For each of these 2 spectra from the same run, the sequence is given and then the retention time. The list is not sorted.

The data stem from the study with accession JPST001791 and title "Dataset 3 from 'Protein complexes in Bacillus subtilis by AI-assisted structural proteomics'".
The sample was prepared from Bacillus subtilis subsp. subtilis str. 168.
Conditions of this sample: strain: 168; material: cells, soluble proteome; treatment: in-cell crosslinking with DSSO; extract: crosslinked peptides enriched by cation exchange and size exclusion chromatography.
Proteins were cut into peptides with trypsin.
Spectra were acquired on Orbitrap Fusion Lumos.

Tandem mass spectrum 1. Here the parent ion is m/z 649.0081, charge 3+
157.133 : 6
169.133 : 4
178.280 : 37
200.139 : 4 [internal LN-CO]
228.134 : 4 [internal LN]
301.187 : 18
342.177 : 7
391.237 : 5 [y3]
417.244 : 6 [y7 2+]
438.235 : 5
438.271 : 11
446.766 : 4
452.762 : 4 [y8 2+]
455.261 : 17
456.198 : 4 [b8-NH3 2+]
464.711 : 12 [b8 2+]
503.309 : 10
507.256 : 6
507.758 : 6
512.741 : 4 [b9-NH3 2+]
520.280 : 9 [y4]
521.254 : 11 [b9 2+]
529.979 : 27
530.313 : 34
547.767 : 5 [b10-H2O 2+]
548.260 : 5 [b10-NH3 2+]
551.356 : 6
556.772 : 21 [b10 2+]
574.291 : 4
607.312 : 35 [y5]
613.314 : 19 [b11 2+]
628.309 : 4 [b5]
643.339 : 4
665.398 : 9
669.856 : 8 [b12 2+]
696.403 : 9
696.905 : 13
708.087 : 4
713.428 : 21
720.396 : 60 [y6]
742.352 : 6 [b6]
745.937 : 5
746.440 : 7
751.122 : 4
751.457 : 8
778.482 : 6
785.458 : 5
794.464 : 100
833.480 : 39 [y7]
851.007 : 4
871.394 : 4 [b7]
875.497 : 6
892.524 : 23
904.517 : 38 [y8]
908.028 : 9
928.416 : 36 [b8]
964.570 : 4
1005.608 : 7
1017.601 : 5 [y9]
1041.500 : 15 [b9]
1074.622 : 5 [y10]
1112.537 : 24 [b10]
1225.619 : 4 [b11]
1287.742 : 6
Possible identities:
1) FHETLNEGLAILSEMIK 99%
Recorded at 84.3 min

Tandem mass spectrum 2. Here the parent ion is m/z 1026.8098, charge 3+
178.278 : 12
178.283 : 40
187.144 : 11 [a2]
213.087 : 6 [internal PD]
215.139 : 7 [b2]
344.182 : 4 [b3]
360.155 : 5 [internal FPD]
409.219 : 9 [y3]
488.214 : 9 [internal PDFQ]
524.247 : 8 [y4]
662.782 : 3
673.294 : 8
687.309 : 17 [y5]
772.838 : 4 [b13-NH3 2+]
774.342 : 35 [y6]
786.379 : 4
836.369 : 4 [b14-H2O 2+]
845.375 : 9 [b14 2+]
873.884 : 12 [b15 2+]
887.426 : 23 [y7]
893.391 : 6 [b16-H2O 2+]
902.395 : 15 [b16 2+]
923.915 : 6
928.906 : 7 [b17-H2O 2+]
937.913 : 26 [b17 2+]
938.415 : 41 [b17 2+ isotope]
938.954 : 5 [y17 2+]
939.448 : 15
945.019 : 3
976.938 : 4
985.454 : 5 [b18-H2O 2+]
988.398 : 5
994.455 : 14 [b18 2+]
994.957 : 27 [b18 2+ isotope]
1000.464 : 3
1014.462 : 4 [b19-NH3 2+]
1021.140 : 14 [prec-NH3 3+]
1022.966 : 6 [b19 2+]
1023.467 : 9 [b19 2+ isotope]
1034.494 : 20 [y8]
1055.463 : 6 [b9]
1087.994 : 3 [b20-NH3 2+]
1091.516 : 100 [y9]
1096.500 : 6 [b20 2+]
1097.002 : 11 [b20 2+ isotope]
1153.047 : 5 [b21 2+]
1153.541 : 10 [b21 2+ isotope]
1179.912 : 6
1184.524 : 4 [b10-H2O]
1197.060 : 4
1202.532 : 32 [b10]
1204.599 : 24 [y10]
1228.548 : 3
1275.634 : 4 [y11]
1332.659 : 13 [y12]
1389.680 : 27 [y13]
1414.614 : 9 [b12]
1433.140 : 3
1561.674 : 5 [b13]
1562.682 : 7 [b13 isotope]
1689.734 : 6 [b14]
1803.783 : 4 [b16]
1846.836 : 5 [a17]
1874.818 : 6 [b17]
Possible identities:
1) TLETETNHEFPDFQGGAIGFLSYDYAR 99%
Recorded at 78.0 min